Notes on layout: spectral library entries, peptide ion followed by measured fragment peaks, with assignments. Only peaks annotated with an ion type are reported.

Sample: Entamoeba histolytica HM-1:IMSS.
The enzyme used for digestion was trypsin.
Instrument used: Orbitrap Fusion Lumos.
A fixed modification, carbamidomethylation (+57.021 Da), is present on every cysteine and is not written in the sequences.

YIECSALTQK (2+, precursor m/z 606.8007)
mz[129.102]=8 (y(1)-18)
mz[130.086]=5 (y(1)-17)
mz[136.076]=81 (imm(Y))
mz[147.113]=11 (y(1))
mz[215.139]=4 (LT internal)
mz[230.113]=4 (TQ internal)
mz[243.134]=4 (IE internal)
mz[249.160]=100 (a(2))
mz[257.161]=3 (y(2)-18)
mz[258.145]=6 (y(2)-17)
mz[272.070]=3 (EC-18 internal)
mz[275.171]=6 (y(2))
mz[277.154]=20 (b(2))
mz[290.081]=3 (EC internal)
mz[319.107]=4 (CSA internal)
mz[376.219]=21 (y(3))
mz[406.197]=3 (b(3))
mz[448.150]=4 (ECSA internal)
mz[489.302]=9 (y(4))
mz[560.338]=7 (y(5))
mz[647.371]=18 (y(6))
mz[789.392]=2 (y(7)-18)
mz[807.402]=21 (y(7))
mz[918.434]=12 (y(8)-18)
mz[936.444]=59 (y(8))
mz[1049.531]=9 (y(9))
Conf.: 99%

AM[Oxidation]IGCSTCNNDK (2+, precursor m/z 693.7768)
mz[155.082]=12 (b(2)-64)
mz[219.080]=100 (b(2))
mz[262.140]=6 (y(2))
mz[332.165]=10 (b(3))
mz[490.228]=9 (y(4))
mz[650.257]=15 (y(5))
mz[661.774]=12 (prec-64^2)
mz[751.304]=13 (y(6))
mz[838.335]=22 (y(7))
mz[998.368]=12 (y(8))
mz[1038.359]=9 (y(9)-17)
mz[1055.386]=67 (y(9))
mz[1168.471]=41 (y(10))
Conf.: 99%